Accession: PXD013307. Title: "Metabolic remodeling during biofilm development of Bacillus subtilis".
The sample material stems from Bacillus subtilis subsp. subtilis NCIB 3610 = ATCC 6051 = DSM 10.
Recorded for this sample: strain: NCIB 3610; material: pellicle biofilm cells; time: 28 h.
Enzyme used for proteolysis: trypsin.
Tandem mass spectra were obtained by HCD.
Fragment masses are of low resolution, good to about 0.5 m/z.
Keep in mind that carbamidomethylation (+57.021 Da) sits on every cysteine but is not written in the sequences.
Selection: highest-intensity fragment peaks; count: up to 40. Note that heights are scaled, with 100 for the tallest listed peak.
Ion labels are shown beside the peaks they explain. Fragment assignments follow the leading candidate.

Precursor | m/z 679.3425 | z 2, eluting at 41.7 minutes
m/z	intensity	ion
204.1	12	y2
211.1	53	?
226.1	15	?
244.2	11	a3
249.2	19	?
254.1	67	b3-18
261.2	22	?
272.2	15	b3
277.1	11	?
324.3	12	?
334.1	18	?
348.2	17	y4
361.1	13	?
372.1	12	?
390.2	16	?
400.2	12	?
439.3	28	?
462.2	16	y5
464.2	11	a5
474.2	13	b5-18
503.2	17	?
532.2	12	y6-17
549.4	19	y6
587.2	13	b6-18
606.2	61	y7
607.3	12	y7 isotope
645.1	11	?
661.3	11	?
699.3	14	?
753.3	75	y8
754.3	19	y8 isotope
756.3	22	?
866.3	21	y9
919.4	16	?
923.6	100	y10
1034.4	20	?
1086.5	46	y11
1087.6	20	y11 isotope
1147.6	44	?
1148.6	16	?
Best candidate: GTIYGLFGSNGSGK (confident, 99%)
Mods: none
Elemental formula: C60H92N16O20
Explained intensity: 58%
Backbone bonds with an ion: 9 of 13
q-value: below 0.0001
Protein's organism: Bacillus subtilis
Residues the ladder does not order: G1-I3, G11-S12, G13-K14